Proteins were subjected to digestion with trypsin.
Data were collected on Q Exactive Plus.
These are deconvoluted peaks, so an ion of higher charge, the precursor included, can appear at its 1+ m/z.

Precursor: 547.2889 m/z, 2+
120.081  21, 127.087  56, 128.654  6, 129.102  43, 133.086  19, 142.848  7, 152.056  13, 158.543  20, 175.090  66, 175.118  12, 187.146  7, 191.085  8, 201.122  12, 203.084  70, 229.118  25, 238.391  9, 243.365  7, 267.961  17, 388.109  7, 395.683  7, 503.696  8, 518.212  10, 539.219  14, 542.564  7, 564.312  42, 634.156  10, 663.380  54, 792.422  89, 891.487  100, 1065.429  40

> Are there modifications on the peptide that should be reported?
No, nothing to report.

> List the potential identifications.
AMVEVFLER, almost certain

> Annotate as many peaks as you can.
[(891.487, "y_7"), (792.422, "y_6"), (203.084, "b_2"), (175.090, "a_2"), (663.380, "y_5"), (564.312, "y_4"), (229.118, "internal-VE"), (120.081, "imm(F)"), (175.118, "y_1"), (201.122, "internal-VE-CO")]

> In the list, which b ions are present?
b2.

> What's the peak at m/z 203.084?
The peak at m/z 203.084 is assigned to b_2, which represents the first 2 residues (AM), charge 1+.

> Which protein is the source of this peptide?
Serine hydroxymethyltransferase (glyA, Q8XA55), residues 297 to 305.